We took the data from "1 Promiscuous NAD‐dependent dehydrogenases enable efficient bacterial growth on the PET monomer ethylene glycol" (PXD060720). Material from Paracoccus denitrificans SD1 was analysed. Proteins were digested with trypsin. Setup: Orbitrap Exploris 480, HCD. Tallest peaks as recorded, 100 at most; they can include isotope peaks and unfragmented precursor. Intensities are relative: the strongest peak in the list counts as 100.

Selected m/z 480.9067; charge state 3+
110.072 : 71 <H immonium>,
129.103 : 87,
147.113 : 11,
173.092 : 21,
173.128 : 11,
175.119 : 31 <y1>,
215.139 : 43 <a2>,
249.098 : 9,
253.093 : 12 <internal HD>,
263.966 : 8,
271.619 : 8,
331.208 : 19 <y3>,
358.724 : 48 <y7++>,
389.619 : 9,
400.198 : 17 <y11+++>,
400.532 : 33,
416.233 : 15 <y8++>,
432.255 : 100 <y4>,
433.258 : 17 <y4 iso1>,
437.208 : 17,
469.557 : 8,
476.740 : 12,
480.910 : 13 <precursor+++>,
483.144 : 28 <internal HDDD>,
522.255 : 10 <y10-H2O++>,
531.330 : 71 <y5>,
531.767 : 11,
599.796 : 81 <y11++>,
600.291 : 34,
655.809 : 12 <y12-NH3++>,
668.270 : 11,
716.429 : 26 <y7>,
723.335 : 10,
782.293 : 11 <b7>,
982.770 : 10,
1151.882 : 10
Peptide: IEHDDDGKVTGVR [99%]
Modifications: none
Precursor mass error: -1.5 ppm
Intensity explained: 66%
Cleavages seen: 8 of 12
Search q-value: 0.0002
Neutral mass: 1439.698 Da
Order not fixed by the main ion series: I1-E2, H3-D5, G11-V12